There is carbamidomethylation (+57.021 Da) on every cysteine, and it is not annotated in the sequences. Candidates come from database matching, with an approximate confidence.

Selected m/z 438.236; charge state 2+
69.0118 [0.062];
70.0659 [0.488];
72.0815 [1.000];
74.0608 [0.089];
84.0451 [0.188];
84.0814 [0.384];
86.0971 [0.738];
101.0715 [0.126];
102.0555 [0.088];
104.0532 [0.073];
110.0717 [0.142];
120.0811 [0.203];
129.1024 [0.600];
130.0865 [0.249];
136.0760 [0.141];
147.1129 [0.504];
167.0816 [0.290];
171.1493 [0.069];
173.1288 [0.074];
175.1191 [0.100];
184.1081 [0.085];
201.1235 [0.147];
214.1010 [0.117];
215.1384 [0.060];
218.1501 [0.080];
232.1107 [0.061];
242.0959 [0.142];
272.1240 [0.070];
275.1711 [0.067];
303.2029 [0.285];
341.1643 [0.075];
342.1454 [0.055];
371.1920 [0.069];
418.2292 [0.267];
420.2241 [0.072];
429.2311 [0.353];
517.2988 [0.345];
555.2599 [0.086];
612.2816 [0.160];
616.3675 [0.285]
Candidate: QMVVDGVK
Match probability: 99%
Other contenders: none close
Elemental formula: C37H66N10O12S
Theoretical neutral mass: 874.4582 Da
Source protein: Creatine kinase B-type (CKB, P12277)
Precursor neutral mass: 874.457 Da
Peak identities:
  147.1129 y1+
  303.2029 y3+
  418.2292 y4+
  517.2988 y5+
  616.3675 y6+
  129.1024 y1-H2O+
  130.0865 y1-NH3+
  242.0959 b2-H2O+
  341.1643 b3-H2O+
  342.1454 b3-NH3+
  555.2599 b5-H2O+
  612.2816 b6-H2O+
  101.0715 a1+
  232.1107 a2+
  429.2311 precursor-H2O++
  272.1240 int. VDG
  371.1920 int. VVDG
  72.0815 Imm-V
  84.0451 Imm-Q-NH3
  84.0814 Imm-K-NH3
  104.0532 Imm-M

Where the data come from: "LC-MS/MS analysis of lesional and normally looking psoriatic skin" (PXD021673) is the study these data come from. Species of origin: Homo sapiens. The proteins were cleaved with trypsin. The spectra come from Q Exactive, and fragmentation was by HCD.